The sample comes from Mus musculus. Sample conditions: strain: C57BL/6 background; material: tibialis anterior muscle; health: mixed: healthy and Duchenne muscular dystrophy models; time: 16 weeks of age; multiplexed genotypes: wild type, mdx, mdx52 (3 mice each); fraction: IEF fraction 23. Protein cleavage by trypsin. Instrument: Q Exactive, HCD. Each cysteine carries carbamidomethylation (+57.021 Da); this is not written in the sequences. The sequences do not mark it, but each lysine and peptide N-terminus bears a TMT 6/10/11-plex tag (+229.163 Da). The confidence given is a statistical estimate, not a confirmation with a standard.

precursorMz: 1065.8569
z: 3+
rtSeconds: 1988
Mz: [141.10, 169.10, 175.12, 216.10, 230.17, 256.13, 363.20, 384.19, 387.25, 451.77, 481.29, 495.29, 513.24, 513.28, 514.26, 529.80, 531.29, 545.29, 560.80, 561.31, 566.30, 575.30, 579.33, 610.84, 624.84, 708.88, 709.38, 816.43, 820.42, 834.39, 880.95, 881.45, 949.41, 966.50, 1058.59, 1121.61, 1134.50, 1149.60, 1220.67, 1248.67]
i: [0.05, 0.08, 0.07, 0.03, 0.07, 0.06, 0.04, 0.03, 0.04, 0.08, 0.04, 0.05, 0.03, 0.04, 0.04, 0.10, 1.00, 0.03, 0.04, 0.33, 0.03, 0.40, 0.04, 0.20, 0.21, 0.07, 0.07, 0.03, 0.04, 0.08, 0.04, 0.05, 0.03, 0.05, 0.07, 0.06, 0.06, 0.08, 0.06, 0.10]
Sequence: GKEESCVPASQETSLGQDTSDPASTR
P(correct): 0.99
Modified residues: only the fixed ones
Formula: C124[13C]8H217N35[15N]2O52S
Calculated mass: 3194.5403 Da
Intensity explained: 76%
Bond coverage: 14 of 25
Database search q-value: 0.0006
Organism: Mus musculus
Precursor neutral mass: 3194.549 Da
Order not fixed by the main ion series: G1-E3, P8-A9, S10-Q11, T13-L15, G16-Q17, T19-D21, P22-A23, S24-T25
Fragment annotation:
141.10  internal PA-CO
169.10  internal PA
175.12  y1
216.10  internal SQ
230.17  tag ion
256.13  internal PAS
363.20  y3
384.19  internal PASQ
387.25  b3++
451.77  b4++
495.29  b5++
513.28  y5-H2O
514.26  y5-NH3
531.29  y5
566.30  b6-H2O++
575.30  b6++
624.84  b7++
708.88  b9++
709.38  b9++ isotope
816.43  b11++
834.39  y8
880.95  b12++
881.45  b12++ isotope
949.41  y9
1121.61  a6
1134.50  y11
1149.60  b6
1220.67  a7
1248.67  b7